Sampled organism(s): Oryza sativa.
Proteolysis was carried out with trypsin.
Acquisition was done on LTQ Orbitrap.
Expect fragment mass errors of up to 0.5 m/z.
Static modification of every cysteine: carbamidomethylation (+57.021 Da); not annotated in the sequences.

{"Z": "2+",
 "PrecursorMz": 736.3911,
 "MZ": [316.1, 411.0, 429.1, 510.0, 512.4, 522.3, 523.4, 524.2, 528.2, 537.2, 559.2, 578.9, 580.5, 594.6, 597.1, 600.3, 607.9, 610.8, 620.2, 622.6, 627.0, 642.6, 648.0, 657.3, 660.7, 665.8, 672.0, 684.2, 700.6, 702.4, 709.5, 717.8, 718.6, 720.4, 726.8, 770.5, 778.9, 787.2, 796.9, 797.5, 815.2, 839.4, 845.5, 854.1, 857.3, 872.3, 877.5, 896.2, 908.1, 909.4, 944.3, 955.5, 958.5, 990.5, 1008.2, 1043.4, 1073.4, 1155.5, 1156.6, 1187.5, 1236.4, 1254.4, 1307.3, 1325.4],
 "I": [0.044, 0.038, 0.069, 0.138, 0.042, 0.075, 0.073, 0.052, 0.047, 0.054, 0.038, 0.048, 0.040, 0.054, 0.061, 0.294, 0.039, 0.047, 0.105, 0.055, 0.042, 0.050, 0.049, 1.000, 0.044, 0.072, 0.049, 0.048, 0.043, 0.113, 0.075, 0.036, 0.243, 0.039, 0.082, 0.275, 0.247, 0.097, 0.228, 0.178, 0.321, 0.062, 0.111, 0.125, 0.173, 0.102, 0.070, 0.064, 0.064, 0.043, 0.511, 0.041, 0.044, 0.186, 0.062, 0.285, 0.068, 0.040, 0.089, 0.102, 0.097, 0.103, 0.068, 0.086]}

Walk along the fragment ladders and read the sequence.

The 2+ precursor at m/z 736.3911 corresponds to a neutral mass of 1470.768 Da.

Reading the y ions from the C-terminus, with water plus a proton (19.018) as the start:
y? 600.3: +581.3 = a stretch that the mass alone does not identify
y? 657.3: +57.0 = G
y? 770.5: +113.2 = L/I
y? 857.3: +86.8 = S
y? 944.3: +87.0 = S
y? 1043.4: +99.1 = V
y? 1156.6: +113.2 = L/I
What remains between the final y ion and the whole peptide (MH+)? 315.2 = a gap that may be E + W (this step gives no order)

The b ions, taken from the N-terminus, build up from a proton (1.007):
b2 316.1: +315.1 = a gap that may be E + W (this step gives no order)
b3 429.1: +113.0 = L/I
b4 528.2: +99.1 = V
b6 702.4: +174.2 = a gap consistent with S + S
b7 815.2: +112.8 = L/I
b8 872.3: +57.1 = G
b? 1155.5: +283.2 = a gap that may be P + W (this step gives no order)
b? 1254.4: +98.9 = V
b? 1325.4: +71.0 = A
Between the last b ion and the whole peptide (MH+ - H2O): 128.4 = K/Q

What the steps support is [315.1 Da]LVSSLG[283.2 Da]VA(K/Q); they leave the rest open. Each L may be isoleucine.

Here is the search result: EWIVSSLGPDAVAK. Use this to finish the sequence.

315.1: EW, 315.122 by calculation
283.2: PDA, 283.117 by calculation
Peptide mass: 1470.772 Da (calculated).

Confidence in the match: confident, 99%
Identified fragments: 657.3 y7; 944.3 y10; 815.2 b7; 600.3 y6; 1043.4 y11; 770.5 y8; 797.5 b7-H2O; 857.3 y9; 510.0 b4-H2O; 854.1 b8-H2O; 702.4 b6; 1254.4 b12; 872.3 b8; 1236.4 b12-H2O; 1156.6 y12; 1325.4 b13; 522.3 y11^2; 429.1 b3; 839.4 y9-H2O; 597.1 b5-H2O; 684.2 b6-H2O; 578.9 y12^2; 528.2 b4; 316.1 b2; 1155.5 b11; 411.0 b3-H2O